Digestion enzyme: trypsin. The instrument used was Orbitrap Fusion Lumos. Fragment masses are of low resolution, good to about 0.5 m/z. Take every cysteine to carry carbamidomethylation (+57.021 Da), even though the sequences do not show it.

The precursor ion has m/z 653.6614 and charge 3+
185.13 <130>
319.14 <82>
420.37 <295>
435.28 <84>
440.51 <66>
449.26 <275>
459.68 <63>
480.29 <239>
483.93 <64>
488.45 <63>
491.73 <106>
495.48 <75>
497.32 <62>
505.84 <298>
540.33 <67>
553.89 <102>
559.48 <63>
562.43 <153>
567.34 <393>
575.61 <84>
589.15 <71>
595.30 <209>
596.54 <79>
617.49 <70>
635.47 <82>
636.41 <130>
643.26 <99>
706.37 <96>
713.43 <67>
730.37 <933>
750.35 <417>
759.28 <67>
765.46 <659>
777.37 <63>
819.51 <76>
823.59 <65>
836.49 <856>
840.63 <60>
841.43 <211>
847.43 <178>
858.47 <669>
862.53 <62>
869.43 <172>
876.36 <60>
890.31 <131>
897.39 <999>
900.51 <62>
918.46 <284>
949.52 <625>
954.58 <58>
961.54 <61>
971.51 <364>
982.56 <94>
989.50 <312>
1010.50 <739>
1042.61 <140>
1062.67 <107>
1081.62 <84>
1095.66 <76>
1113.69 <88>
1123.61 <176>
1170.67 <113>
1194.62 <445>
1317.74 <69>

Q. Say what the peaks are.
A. 480.29 y4, 595.30 y5, 765.46 y7, 836.49 y8, 949.52 y9, 1062.67 y10, 858.47 y16 2+, 636.41 b6, 319.14 b6 2+, 750.35 b7, 897.39 b8, 449.26 b8 2+, 1010.50 b9, 505.84 b9 2+, 1123.61 b10, 562.43 b10 2+, 1194.62 b11, 819.51 y8-NH3, 869.43 a8

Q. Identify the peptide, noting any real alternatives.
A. SRGDGYNFLLALGDSFAR
Confidence in the match: 99%